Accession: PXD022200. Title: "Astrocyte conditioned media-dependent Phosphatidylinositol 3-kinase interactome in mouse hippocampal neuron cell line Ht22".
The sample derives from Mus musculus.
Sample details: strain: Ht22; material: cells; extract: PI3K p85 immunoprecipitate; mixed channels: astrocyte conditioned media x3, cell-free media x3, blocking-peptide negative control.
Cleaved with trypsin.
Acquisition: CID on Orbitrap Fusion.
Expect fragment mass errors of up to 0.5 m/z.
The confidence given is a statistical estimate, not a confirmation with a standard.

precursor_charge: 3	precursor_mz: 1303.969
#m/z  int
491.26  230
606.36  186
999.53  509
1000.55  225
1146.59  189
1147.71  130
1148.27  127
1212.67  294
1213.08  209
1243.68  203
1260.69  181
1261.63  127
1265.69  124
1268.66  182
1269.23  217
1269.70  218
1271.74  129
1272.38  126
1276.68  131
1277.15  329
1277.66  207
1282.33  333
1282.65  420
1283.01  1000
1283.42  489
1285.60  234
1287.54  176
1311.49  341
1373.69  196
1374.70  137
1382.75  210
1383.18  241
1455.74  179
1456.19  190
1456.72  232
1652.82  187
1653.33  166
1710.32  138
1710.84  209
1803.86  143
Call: [iTRAQ8plex]-ADN[Deamidated]NFNK[iTRAQ8plex]EQQN[Deamidated]AFYEILNM[Oxidation]PNLNEEQR
Chance of being right: 0.15
Could also be: [iTRAQ8plex]-ADN[Deamidated]NFNK[iTRAQ8plex]EQ[Deamidated]QNAFYEILNM[Oxidation]PNLNEEQR (0.15); [iTRAQ8plex]-ADN[Deamidated]NFNK[iTRAQ8plex]EQQ[Deamidated]NAFYEILNM[Oxidation]PNLNEEQR (0.15); [iTRAQ8plex]-ADN[Deamidated]NFN[Deamidated]K[iTRAQ8plex]EQQNAFYEILNM[Oxidation]PNLNEEQR (0.10)
Precursor neutral mass: 3908.885 Da
Marked peaks, assuming the first:
ion	m/z
y8	999.53
b15(2+)	1212.67
b18(2+)	1383.18
y8 isotope	1000.55
b16(2+)	1269.23
y11	1373.69
b19(2+)	1456.19
y9	1146.59
y24(2+) or b9-H2O	1652.82
b3	606.36
y10	1260.69
y25(2+)	1710.32
y11 isotope	1374.70
y9 isotope	1147.71
y10 isotope	1261.63
b14(2+)	1148.27